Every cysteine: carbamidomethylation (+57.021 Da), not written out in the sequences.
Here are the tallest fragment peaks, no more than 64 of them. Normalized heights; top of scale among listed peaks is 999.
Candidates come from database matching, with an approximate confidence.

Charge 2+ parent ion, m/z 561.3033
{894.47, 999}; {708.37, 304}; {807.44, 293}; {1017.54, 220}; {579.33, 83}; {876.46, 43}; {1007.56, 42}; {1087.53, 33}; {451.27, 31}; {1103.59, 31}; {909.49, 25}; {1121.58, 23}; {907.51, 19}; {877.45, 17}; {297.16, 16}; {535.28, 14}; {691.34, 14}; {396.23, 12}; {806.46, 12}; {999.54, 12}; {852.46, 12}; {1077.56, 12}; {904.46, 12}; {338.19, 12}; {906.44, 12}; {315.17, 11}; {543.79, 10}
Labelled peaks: y2 +YR at 338.19, y3 +L at 451.27, y4 +Q at 579.33, y5 +E at 708.37, y6 +V at 807.44, y7 +S at 894.47, y8 +L at 1007.56, b3 +NLS at 315.17, y5-17 at 691.34, y7-18 at 876.46, y7-17 at 877.45, b3-18 at 297.16, b4-18 at 396.23
Best match: NLSVEQLYR
How sure: very strong, 99%
Modifications: none
Chemical formula: C49H80N14O16
Precursor mass error: +3.9 ppm
Cleavages seen: 7 of 8
Precursor neutral mass: 1120.592 Da
Stretches of unproven order: Y8-R9

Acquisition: Sample species: Phytophthora nicotianae. Conditions of this sample: material: zoospore flagella membrane fraction; time: zoospore stage; medium: V8 liquid medium, then 2% water agar for 7 days, zoospores released in water; extract: membrane-enriched (Mem-PER), SDS-PAGE gel band in-gel tryptic digest. Peptides were generated by digestion with trypsin. The mass spectrometer used for acquisition was timsTOF Pro.